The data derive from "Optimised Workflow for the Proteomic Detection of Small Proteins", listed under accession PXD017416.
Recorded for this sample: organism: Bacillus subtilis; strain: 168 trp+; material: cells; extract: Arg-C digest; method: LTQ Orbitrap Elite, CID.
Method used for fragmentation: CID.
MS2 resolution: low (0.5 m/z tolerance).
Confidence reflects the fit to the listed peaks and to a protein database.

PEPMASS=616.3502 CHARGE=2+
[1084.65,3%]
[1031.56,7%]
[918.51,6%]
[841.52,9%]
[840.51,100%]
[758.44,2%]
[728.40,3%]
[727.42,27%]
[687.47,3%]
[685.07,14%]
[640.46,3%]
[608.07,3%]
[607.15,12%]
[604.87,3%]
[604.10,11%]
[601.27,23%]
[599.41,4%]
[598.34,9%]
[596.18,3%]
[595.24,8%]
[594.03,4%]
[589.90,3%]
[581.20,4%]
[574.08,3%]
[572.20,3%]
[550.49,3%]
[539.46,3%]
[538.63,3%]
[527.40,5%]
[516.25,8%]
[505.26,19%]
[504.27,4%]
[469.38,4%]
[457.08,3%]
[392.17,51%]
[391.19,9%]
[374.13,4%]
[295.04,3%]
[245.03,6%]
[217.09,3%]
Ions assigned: [(295.04, "y2"), (374.13, "y3-H2O"), (392.17, "y3"), (505.26, "y4"), (516.25, "y9++"), (607.15, "parent-H2O++"), (727.42, "b7"), (728.40, "b7 isotope"), (840.51, "b8"), (841.52, "b8 isotope"), (918.51, "y8"), (1031.56, "y9"), (1084.65, "b10")]
Suggested sequence: SLIGKEVLPFE
Certainty: 99%
Could also be: none
Mods: none
Formula: C58H94N12O17
Mass error: -0.1 ppm
Explained intensity: 64%
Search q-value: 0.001
Neutral mass: 1230.686 Da
Termini: one end was not made by the enzyme